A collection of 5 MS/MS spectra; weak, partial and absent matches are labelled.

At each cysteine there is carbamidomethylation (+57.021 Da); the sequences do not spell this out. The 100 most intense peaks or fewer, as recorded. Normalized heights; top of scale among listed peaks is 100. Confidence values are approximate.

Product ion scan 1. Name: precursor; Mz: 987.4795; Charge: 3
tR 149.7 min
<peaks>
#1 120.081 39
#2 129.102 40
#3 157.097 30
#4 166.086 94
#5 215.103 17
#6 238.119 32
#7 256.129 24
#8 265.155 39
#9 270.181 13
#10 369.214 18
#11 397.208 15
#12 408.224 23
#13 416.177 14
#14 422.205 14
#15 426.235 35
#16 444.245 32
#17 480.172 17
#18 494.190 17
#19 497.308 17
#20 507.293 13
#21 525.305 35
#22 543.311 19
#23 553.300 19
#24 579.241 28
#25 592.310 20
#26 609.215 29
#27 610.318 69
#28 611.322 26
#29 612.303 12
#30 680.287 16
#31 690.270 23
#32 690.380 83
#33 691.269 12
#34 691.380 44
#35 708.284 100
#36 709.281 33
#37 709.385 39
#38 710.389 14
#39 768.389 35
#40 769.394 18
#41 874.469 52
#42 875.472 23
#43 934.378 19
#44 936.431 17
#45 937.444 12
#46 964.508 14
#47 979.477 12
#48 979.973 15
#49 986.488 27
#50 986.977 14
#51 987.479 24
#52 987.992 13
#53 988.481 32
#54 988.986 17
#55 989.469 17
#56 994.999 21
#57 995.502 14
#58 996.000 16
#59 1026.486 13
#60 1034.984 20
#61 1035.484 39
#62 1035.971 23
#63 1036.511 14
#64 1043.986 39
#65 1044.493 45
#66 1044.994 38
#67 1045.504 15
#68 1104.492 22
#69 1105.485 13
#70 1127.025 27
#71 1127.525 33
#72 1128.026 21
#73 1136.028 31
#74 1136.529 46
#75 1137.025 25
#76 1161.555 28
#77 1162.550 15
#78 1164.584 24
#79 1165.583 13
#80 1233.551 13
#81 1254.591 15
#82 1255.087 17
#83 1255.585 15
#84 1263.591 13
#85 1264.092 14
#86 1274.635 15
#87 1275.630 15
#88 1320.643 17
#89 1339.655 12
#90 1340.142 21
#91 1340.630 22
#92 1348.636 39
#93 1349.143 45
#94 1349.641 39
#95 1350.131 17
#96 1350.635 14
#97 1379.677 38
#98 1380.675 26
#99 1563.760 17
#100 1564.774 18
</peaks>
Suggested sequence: VDSGGYEPEGLENKPVAESQPSPGTLGVF
Confidence: near certain, 99%
Protein's organism: Homo sapiens
Assigned peaks:
- 120.081: immonium F
- 129.102: int GV-CO
- 157.097: int GV
- 166.086: y1
- 215.103: b2
- 238.119: int PGT-H2O
- 256.129: int PGT
- 265.155: y2
- 270.181: int LGV
- 369.214: int PGTL
- 397.208: int PEGL
- 416.177: b5
- 426.235: int PGTLG
- 525.305: int PGTLGV
- 553.300: int PSPGTL
- 579.241: b6
- 612.303: int PVAESQ
- 680.287: a7
- 690.270: b7-H2O
- 690.380: y7
- 691.269: b7-H2O 13C
- 691.380: y7 13C
- 708.284: b7
- 709.281: b7 13C
- 874.469: y9
- 875.472: y9 13C
- 934.378: b9
- 936.431: b18^2
- 987.479: p^3
- 1034.984: b20-H2O^2
- 1035.484: b20-NH3^2
- 1043.986: b20^2
- 1044.493: b20^2 13C
- 1044.994: b20^2 13C2
- 1045.504: b20^2 13C3
- 1104.492: b11
- 1127.025: b22-H2O^2
- 1127.525: b22-H2O^2 13C
- 1128.026: b22-H2O^2 13C2
- 1136.028: b22^2
- 1136.529: b22^2 13C
- 1137.025: b22^2 13C2
- 1254.591: b25-H2O^2
- 1255.087: b25-H2O^2 13C
- 1255.585: b25-H2O^2 13C2
- 1263.591: b25^2
- 1264.092: b25^2 13C
- 1348.636: b27^2
- 1349.143: b27^2 13C
- 1349.641: b27^2 13C2
- 1350.131: b27^2 13C3

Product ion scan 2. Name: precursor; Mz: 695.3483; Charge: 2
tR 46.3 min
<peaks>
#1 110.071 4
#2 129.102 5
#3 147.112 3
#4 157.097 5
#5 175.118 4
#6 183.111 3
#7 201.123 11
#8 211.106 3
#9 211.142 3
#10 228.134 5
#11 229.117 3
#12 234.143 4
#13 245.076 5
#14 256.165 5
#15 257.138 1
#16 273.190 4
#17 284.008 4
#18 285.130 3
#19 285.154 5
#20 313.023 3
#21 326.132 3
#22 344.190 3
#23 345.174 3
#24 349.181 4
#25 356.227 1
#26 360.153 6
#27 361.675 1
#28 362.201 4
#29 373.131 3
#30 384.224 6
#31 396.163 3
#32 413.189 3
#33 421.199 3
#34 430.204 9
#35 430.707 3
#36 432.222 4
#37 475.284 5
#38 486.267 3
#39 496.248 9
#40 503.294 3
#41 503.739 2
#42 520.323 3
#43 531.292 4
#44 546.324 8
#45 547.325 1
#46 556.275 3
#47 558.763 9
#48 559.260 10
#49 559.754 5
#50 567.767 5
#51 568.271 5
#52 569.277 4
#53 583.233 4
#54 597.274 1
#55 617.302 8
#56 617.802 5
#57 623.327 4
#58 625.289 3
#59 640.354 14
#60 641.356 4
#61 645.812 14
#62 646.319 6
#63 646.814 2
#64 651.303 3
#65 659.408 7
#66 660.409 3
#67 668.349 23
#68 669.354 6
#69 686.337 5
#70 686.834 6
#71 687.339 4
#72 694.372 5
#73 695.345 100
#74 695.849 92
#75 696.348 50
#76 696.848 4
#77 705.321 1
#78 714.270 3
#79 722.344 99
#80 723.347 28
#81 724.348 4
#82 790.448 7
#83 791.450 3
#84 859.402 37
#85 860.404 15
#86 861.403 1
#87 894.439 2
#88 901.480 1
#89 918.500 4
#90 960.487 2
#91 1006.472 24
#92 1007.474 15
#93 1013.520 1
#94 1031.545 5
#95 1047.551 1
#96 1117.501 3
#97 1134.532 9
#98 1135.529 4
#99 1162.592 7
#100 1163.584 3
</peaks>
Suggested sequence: VGVQFHPEFSSR
Confidence: near certain, 99%
Protein's organism: Homo sapiens
Assigned peaks:
- 110.071: immonium H
- 129.102: a2
- 157.097: b2
- 175.118: y1
- 228.134: int VQ
- 256.165: b3
- 285.154: int GVQ
- 349.181: y3
- 356.227: a4
- 361.675: y6^2
- 384.224: b4
- 413.189: int QFH
- 421.199: y7-H2O^2
- 430.204: y7^2
- 430.707: y7^2 13C
- 432.222: int GVQF
- 496.248: y4
- 503.294: a5
- 503.739: y8^2
- 531.292: b5
- 558.763: y9-H2O^2
- 559.260: y9-NH3^2
- 567.767: y9^2
- 568.271: y9^2 13C
- 617.302: y10^2
- 617.802: y10^2 13C
- 625.289: y5
- 640.354: a6
- 641.356: a6 13C
- 645.812: y11^2
- 646.319: y11^2 13C
- 668.349: b6
- 669.354: b6 13C
- 686.337: p-H2O^2
- 686.834: p-NH3^2
- 687.339: p-NH3^2 13C
- 695.345: p^2
- 695.849: p^2 13C
- 696.348: p^2 13C2
- 696.848: p^2 13C3
- 705.321: y6-NH3
- 722.344: y6
- 723.347: y6 13C
- 724.348: y6 13C2
- 859.402: y7
- 860.404: y7 13C
- 861.403: y7 13C2
- 894.439: b8
- 1006.472: y8
- 1007.474: y8 13C
- 1117.501: y9-NH3
- 1134.532: y9
- 1135.529: y9 13C

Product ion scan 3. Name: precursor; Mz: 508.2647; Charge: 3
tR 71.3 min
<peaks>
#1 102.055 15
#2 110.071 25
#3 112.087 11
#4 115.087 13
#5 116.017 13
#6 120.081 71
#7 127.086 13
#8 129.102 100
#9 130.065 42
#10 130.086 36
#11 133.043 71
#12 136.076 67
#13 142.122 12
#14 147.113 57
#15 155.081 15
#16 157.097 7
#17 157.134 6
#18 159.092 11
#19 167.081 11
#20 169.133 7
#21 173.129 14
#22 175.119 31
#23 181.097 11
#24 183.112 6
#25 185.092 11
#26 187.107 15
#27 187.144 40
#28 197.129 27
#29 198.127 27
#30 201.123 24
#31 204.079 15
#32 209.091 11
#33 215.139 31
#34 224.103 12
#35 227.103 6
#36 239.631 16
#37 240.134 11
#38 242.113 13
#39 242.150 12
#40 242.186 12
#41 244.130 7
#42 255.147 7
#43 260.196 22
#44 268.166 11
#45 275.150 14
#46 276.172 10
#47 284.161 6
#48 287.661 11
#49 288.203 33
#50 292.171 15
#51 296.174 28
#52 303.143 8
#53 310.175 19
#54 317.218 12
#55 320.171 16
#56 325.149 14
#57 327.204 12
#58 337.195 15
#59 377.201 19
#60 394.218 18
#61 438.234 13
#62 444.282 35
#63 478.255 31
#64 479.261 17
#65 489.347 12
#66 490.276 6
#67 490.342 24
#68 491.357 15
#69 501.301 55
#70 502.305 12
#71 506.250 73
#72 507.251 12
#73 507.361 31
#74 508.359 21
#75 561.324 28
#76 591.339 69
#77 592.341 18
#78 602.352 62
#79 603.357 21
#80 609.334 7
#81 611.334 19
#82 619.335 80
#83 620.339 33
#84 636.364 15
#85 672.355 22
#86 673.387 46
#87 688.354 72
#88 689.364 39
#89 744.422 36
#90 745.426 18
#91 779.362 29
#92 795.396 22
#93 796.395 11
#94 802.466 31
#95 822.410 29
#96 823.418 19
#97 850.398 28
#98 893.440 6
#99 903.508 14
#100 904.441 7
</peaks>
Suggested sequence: RYWLCAATGPSIK
Confidence: near certain, 99%
Protein's organism: Homo sapiens
Assigned peaks:
- 112.087: immonium R-NH3
- 129.102: y1-H2O
- 130.086: y1-NH3
- 133.043: immonium C(cam)
- 136.076: immonium Y
- 147.113: y1
- 159.092: immonium W
- 224.103: int GPS-H2O
- 242.113: int GPS
- 242.150: y5-H2O^2
- 242.186: y2-H2O
- 244.130: int AAT
- 260.196: y2
- 303.143: b2-NH3
- 320.171: b2
- 337.195: y7^2
- 444.282: y4
- 478.255: a3
- 479.261: a3 13C
- 501.301: y5
- 502.305: y5 13C
- 506.250: b3
- 507.251: b3 13C
- 591.339: a4
- 592.341: a4 13C
- 602.352: y6
- 603.357: y6 13C
- 619.335: b4
- 620.339: b4 13C
- 673.387: y7
- 744.422: y8
- 745.426: y8 13C
- 779.362: b5
- 822.410: a6
- 823.418: a6 13C
- 850.398: b6

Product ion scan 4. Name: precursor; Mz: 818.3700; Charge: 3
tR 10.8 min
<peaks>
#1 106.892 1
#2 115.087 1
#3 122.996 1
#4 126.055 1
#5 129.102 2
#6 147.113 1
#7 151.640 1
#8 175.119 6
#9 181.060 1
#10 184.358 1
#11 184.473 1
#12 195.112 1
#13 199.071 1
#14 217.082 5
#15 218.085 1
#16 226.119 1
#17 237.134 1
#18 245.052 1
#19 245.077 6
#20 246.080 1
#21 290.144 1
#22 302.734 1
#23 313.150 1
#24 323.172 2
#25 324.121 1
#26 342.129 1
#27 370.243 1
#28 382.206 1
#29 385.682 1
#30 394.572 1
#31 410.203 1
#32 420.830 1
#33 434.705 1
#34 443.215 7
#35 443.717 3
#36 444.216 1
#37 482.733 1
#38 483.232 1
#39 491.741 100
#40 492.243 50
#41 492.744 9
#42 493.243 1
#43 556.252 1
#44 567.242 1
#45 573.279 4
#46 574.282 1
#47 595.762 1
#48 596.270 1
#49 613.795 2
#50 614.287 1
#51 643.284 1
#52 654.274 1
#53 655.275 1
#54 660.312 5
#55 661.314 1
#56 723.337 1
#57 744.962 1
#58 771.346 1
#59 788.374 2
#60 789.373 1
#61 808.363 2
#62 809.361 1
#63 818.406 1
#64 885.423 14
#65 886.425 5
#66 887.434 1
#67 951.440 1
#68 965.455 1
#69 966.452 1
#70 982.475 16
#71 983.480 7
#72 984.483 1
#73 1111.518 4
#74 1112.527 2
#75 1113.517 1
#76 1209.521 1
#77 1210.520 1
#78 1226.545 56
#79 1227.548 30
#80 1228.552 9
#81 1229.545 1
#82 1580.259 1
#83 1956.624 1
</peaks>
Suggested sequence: GSQARHFWQQDEPPQSPWDR as its M+1 isotope
Confidence: toss-up, 60%
Lower-ranked matches: GSQ(+0.98)ARHFWQQDEPPQSPWDR - long shot, 10%; GSQARHFWQ(+0.98)QDEPPQSPWDR - long shot, 10%; GSQARHFWQQ(+0.98)DEPPQSPWDR - long shot, 10%
Protein's organism: Homo sapiens
Assigned peaks (top candidate):
- 175.119: y1
- 195.112: int PP
- 217.082: int DE-CO
- 218.085: int DE-CO 13C
- 226.119: int PQ
- 245.077: int DE
- 246.080: int DE 13C
- 290.144: y2
- 313.150: int PQS
- 323.172: int PPQ
- 324.121: int DEP-H2O
- 342.129: int DEP
- 385.682: y6-H2O^2
- 410.203: int PPQS
- 434.705: y7-NH3^2
- 443.215: y7^2
- 443.717: y7^2 13C
- 444.216: y7^2 13C2
- 482.733: y8-H2O^2
- 483.232: y8-H2O^2 13C
- 491.741: y8^2
- 492.243: y8^2 13C
- 492.744: y8^2 13C2
- 493.243: y8^2 13C3
- 573.279: y4
- 574.282: y4 13C
- 613.795: b10^2
- 643.284: y5-NH3
- 660.312: y5
- 661.314: y5 13C
- 771.346: y6-NH3
- 788.374: y6
- 789.373: y6 13C
- 885.423: y7
- 886.425: y7 13C
- 887.434: y7 13C2
- 965.455: y8-NH3
- 966.452: y8-NH3 13C
- 982.475: y8
- 983.480: y8 13C
- 984.483: y8 13C2
- 1111.518: y9
- 1112.527: y9 13C
- 1209.521: y10-NH3
- 1210.520: y10-NH3 13C
- 1226.545: y10
- 1227.548: y10 13C
- 1228.552: y10 13C2
- 1229.545: y10 13C3

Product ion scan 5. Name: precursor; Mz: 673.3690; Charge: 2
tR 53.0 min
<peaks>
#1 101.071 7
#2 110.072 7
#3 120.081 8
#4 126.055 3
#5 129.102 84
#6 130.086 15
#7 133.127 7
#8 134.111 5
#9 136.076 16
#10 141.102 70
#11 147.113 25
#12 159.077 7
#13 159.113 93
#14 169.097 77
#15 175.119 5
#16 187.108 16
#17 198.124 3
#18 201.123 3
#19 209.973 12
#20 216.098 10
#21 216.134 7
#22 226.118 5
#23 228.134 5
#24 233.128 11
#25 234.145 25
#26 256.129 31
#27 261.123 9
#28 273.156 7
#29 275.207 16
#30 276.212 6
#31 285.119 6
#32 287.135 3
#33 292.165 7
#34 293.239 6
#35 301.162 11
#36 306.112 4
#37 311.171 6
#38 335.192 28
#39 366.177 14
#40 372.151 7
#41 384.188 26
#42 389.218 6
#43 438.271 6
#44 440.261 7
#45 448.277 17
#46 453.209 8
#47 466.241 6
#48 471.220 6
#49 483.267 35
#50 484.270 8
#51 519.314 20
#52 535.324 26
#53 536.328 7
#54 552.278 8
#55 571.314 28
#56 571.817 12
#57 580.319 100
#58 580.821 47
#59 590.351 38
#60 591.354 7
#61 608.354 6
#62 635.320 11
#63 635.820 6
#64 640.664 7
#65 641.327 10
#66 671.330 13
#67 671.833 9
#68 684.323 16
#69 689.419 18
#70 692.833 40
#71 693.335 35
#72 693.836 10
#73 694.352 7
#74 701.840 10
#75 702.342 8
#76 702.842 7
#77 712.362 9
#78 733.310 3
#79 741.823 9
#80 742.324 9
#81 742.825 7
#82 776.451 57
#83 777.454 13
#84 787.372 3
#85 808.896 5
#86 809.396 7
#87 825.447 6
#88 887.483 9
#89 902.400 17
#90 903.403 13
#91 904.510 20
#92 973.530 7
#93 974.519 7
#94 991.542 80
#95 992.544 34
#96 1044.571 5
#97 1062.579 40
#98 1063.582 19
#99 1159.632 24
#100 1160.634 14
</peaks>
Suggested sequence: SVPASQSVAALTSK
Confidence: near certain, 99%
Protein's organism: Homo sapiens
Assigned peaks:
- 101.071: immonium Q
- 129.102: y1-H2O
- 130.086: y1-NH3
- 147.113: y1
- 159.077: int AS
- 159.113: a2
- 169.097: b2-H2O
- 187.108: b2
- 216.098: int SQ
- 216.134: y2-H2O
- 234.145: y2
- 256.129: int PAS
- 287.135: int ASQ
- 335.192: y3
- 384.188: int PASQ
- 448.277: y4
- 471.220: int PASQS
- 519.314: y5
- 552.278: b6-H2O
- 571.314: y12-H2O^2
- 571.817: y12-H2O^2 13C
- 580.319: y12^2
- 580.821: y12^2 13C
- 590.351: y6
- 591.354: y6 13C
- 689.419: y7
- 776.451: y8
- 777.454: y8 13C
- 887.483: y9-NH3
- 904.510: y9
- 973.530: y10-H2O
- 974.519: y10-NH3
- 991.542: y10
- 992.544: y10 13C
- 1044.571: y11-H2O
- 1062.579: y11
- 1063.582: y11 13C
- 1159.632: y12
- 1160.634: y12 13C

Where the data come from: Material from Homo sapiens was analysed. Fragmentation type: HCD.